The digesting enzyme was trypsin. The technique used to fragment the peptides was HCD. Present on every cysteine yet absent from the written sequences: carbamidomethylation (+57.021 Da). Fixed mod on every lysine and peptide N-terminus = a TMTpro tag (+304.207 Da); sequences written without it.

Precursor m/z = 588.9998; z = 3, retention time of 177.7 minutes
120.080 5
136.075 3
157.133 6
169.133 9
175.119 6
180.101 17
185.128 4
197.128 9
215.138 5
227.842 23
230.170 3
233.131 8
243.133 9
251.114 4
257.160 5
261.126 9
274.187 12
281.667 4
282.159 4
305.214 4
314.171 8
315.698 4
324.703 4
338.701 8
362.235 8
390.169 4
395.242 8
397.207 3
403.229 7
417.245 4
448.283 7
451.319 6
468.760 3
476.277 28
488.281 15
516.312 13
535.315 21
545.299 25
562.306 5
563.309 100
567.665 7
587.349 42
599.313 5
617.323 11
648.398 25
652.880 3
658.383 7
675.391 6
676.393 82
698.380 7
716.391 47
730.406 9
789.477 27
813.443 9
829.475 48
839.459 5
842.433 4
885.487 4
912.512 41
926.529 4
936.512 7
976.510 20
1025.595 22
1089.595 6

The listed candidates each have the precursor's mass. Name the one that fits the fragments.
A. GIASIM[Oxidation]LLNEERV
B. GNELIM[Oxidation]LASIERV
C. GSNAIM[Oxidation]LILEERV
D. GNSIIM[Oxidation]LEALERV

The answer is GNSIIM[Oxidation]LEALERV, option D. In terms of matched b and y ions, the counts are 3 for A, 5 for B, 4 for C and 15 for D.

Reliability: high, 99%
Fragment annotation: 274.187 -> y2, 403.229 -> y3, 516.312 -> y4, 587.349 -> y5, 716.391 -> y6, 829.475 -> y7, 976.510 -> y8, 1089.595 -> y9, 545.299 -> y9++, 362.235 -> b1, 476.277 -> b2, 563.309 -> b3, 676.393 -> b4, 789.477 -> b5, 936.512 -> b6, 257.160 -> y2-NH3, 698.380 -> y6-H2O, 912.512 -> y8-CH4SO, 1025.595 -> y9-CH4SO, 658.383 -> b4-H2O, 448.283 -> a2, 535.315 -> a3, 648.398 -> a4, 567.665 -> p-CH4SO+++, 157.133 -> int. AL-CO, 185.128 -> int. AL, 215.138 -> int. LE-CO, 233.131 -> int. IM[Oxidation]-CO, 243.133 -> int. LE, 261.126 -> int. IM[Oxidation], 314.171 -> int. LEA, 390.169 -> int. M[Oxidation]LE, 305.214 -> intact tag